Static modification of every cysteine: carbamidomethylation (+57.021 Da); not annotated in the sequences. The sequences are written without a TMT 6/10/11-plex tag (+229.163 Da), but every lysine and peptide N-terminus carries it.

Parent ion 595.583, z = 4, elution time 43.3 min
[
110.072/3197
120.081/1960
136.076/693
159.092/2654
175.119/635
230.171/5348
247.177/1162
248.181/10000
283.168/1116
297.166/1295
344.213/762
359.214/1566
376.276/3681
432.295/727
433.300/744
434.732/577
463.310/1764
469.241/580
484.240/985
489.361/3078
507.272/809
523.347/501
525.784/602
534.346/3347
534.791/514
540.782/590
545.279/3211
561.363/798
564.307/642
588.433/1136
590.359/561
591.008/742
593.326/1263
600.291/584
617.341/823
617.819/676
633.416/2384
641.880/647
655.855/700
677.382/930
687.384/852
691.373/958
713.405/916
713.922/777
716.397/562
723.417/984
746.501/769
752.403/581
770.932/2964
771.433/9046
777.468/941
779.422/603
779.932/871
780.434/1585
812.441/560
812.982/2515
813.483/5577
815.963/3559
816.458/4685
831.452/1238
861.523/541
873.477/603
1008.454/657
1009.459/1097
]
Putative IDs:
1) EPHFQSLLEAHDIVASK - 99%
Mods: only the fixed ones
Formula: C102[13C]8H173N25[15N]2O31
Bonds covered: 12 of 16
Organism: Rattus norvegicus
Order not fixed by the main ion series: P2-H3, F4-Q5, S6-L7, L8-E9
Fragment ions:
[
110.072/3197 "H immonium"
120.081/1960 "F immonium"
136.076/693 "?"
159.092/2654 "?"
175.119/635 "?"
230.171/5348 "whole tag"
247.177/1162 "?"
248.181/10000 "?"
283.168/1116 "?"
297.166/1295 "b3 2+"
344.213/762 "?"
359.214/1566 "b1"
376.276/3681 "y1"
432.295/727 "?"
433.300/744 "?"
434.732/577 "b5 2+"
463.310/1764 "y2"
469.241/580 "b6-H2O 2+"
484.240/985 "?"
489.361/3078 "?"
507.272/809 "?"
523.347/501 "?"
525.784/602 "b7-H2O 2+"
534.346/3347 "y3"
534.791/514 "b7 2+"
540.782/590 "?"
545.279/3211 "b12 3+"
561.363/798 "?"
564.307/642 "?"
588.433/1136 "?"
590.359/561 "?"
591.008/742 "?"
593.326/1263 "b3"
600.291/584 "?"
617.341/823 "?"
617.819/676 "?"
633.416/2384 "y4"
641.880/647 "?"
655.855/700 "b9 2+"
677.382/930 "?"
687.384/852 "?"
691.373/958 "b10 2+"
713.405/916 "?"
713.922/777 "?"
716.397/562 "?"
723.417/984 "?"
746.501/769 "y5"
752.403/581 "?"
770.932/2964 "?"
771.433/9046 "?"
777.468/941 "?"
779.422/603 "?"
779.932/871 "?"
780.434/1585 "?"
812.441/560 "?"
812.982/2515 "?"
813.483/5577 "?"
815.963/3559 "?"
816.458/4685 "?"
831.452/1238 "?"
861.523/541 "y6"
873.477/603 "?"
1008.454/657 "?"
1009.459/1097 "?"
]

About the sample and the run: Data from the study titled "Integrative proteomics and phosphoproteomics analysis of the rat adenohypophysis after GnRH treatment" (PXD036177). The sample was taken from Rattus norvegicus. Recorded for this sample: material: adenohypophysis; multiplexed conditions: negative control and GnRH (gonadorelin) treated. Peptides were produced with trypsin as the protease. MS/MS on Q Exactive HF, fragmentation by HCD.